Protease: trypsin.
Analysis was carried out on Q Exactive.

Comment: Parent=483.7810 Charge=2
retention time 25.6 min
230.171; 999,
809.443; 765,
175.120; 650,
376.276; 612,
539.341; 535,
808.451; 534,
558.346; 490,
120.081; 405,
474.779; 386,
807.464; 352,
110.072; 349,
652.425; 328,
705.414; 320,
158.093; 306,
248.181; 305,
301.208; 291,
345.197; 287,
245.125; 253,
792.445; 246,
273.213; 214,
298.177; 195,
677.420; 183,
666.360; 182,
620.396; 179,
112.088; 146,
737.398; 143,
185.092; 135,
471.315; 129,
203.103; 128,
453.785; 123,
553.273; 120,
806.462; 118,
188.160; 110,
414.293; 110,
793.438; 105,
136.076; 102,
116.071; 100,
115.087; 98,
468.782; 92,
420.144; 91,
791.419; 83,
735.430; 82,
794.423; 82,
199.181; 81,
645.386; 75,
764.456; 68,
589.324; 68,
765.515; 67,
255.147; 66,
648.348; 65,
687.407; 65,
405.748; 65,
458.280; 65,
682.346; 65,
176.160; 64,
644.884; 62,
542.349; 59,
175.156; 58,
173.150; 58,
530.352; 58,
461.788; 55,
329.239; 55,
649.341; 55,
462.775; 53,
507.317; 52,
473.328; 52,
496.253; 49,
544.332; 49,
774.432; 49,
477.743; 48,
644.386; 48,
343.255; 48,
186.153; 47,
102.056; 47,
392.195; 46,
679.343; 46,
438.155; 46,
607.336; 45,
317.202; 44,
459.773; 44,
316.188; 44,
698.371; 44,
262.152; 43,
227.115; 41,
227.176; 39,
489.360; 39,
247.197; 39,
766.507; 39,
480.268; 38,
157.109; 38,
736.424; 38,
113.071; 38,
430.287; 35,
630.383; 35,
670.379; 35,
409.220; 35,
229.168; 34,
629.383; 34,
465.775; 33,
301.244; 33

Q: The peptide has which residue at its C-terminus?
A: Arginine, R.

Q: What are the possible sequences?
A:
* (tmt)-ALGSFSR, near certain

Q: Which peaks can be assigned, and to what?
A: 230.171 cleaved tag | 175.120 y1+ | 558.346 b4+ | 120.081 imm. F | 474.779 p-H2O++ | 705.414 b5+ | 158.093 y1-NH3+ | 301.208 b1+ | 245.125 y2-NH3+ | 792.445 b6+ | 273.213 a1+ | 677.420 a5+ | 666.360 y6+ | 112.088 imm. R-NH3 | 471.315 b3+ | 553.273 y5+ | 414.293 b2+ | 764.456 a6+ | 648.348 y6-H2O+ | 687.407 b5-H2O+ | 530.352 a4+ | 496.253 y4+ | 774.432 b6-H2O+ | 392.195 y3-NH3+ | 262.152 y2+ | 157.109 y1-H2O+ | 409.220 y3+

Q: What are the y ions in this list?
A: y1, y2, y3, y4, y5 and y6.